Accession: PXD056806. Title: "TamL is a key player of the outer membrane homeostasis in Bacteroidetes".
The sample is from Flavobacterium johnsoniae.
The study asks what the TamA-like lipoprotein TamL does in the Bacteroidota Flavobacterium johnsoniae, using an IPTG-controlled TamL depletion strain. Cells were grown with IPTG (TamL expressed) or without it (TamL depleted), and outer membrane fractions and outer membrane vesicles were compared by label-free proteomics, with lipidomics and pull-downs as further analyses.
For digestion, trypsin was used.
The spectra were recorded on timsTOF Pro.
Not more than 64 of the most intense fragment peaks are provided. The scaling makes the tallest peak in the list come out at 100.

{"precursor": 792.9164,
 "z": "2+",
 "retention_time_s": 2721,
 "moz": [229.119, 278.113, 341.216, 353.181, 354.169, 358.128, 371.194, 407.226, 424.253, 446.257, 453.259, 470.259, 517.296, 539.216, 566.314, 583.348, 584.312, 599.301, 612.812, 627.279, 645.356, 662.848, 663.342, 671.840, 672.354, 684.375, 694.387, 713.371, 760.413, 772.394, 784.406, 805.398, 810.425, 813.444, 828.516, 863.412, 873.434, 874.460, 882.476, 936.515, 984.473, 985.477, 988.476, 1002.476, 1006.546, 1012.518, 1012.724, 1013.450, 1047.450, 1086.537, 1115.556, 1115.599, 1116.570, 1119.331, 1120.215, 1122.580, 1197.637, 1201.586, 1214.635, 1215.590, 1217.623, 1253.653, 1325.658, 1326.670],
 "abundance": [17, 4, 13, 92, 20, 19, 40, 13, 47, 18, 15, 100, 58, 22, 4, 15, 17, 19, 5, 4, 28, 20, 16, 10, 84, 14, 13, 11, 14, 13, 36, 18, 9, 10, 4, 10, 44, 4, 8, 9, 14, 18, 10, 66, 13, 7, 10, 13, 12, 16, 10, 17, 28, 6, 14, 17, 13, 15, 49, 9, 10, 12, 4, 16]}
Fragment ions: y4 = 446.257, y5 = 517.296, y6 = 645.356, y8 = 873.434, y9 = 1002.476, y10 = 1115.556, y11 = 1214.635, y12++ = 671.840, b3 = 371.194, b4 = 470.259, b5 = 583.348, y9-H2O = 984.473, y9-NH3 = 985.477, y11-NH3++ = 599.301, y12-NH3 = 1325.658, y12-H2O++ = 662.848, y12-NH3++ = 663.342, b3-H2O = 353.181, b3-NH3 = 354.169, b5-NH3 = 566.314, b6-H2O = 694.387, prec-NH3++ = 784.406, internal-IQV = 341.216
Possible identities:
- EIQVIENNQALADK (very strong, 99%)
Monoisotopic mass: 1583.8155 Da; Bonds covered: 8 of 13; Protein match: Dipeptidyl-peptidase-4 (SAMN05444388_101522, A0A1M5GQZ5); Organism: Flavobacterium johnsoniae; Observed mass: 1583.818 Da; Residues whose order the peaks leave open: E1-I2, L11-K14